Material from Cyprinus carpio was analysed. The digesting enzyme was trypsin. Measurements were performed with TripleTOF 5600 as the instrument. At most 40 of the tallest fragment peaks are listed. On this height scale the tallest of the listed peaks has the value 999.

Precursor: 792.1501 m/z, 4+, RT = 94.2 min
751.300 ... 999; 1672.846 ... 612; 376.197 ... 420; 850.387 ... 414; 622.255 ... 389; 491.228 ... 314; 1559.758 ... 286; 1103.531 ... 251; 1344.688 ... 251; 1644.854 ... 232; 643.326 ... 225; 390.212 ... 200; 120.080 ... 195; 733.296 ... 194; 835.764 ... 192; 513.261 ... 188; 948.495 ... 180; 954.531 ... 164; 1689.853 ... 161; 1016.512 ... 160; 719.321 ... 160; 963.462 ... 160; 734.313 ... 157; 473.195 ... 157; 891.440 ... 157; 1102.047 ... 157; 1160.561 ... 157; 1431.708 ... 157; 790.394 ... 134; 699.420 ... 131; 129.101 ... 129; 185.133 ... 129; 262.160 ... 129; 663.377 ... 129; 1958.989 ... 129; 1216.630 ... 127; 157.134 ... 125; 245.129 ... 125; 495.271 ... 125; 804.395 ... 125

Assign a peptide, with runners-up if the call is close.
AIFEEELRDLQSQIKDTSVIVEMDNSR
P(correct): 0.99

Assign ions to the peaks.
- imm(F), 120.080
- a2, 157.134
- y2-NH3, 245.129
- y3, 376.197
- y4, 491.228
- y5, 622.255
- b6, 719.321
- y6-H2O, 733.296
- y6, 751.300
- y7, 850.387
- y8, 963.462
- b19^2, 1102.047
- b9, 1103.531
- b10, 1216.630
- b11, 1344.688
- b12, 1431.708
- b13, 1559.758
- a14, 1644.854
- b14, 1672.846

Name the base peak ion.
m/z 751.300 is assigned as y6, that is, the last 6 residues (EMDNSR), charge 1+.

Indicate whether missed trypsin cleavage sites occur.
Yes, 2; the enzyme did not cut after R8 and K15.

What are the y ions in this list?
y3, y4, y5, y6, y7 and y8.

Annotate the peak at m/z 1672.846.
The peak at m/z 1672.846 is b14: the first 14 residues (AIFEEELRDLQSQI), charge 1+.